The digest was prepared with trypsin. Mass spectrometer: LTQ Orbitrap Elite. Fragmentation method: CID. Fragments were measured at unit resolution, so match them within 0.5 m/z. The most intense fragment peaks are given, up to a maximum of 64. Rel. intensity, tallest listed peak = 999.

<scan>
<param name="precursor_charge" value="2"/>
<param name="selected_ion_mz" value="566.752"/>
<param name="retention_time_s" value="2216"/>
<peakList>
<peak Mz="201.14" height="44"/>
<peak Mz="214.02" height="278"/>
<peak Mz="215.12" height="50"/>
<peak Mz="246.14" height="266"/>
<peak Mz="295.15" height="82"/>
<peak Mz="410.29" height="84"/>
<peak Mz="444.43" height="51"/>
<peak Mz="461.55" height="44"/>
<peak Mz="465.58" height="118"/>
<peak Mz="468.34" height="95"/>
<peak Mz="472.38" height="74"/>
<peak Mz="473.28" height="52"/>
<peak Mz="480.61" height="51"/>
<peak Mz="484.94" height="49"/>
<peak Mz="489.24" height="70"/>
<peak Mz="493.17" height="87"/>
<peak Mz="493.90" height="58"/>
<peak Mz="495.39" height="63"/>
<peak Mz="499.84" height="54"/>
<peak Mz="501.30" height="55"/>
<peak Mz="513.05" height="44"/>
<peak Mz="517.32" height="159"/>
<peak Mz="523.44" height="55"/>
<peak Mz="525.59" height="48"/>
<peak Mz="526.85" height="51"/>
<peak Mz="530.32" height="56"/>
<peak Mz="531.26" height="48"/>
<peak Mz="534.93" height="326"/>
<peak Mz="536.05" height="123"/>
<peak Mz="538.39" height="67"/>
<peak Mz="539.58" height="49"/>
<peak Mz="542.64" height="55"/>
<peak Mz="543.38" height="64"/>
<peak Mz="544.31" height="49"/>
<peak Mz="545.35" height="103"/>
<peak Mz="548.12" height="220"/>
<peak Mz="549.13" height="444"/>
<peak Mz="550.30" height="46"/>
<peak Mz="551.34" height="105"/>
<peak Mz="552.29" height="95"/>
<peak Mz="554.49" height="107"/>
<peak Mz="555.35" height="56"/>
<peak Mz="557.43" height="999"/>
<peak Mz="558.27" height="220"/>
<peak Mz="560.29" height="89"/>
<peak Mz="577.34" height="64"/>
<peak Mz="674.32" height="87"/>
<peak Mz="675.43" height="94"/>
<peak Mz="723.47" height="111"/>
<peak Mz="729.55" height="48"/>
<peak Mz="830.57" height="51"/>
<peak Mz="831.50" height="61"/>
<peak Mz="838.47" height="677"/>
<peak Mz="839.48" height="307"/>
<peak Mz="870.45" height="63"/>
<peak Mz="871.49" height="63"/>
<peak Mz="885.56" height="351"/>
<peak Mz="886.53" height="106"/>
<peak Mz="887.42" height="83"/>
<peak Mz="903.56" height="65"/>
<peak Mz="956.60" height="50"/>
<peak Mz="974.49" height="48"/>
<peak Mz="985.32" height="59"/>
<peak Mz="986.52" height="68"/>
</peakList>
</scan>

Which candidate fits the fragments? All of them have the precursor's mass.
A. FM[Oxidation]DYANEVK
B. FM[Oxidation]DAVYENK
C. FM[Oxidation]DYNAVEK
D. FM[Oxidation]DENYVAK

A fits best.

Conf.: 0.99
Annotated peaks: 246.14 is y(2), 489.24 is y(4), 560.29 is y(5), 723.47 is y(6), 838.47 is y(7), 493.17 is y(8)²⁺, 295.15 is b(2), 410.29 is b(3), 986.52 is b(8), 472.38 is y(4)-NH3, 543.38 is y(5)-NH3, 870.45 is b(7)-NH3, 545.35 is a(4), 557.43 is p-H2O²⁺, 839.48 is y(7) 13C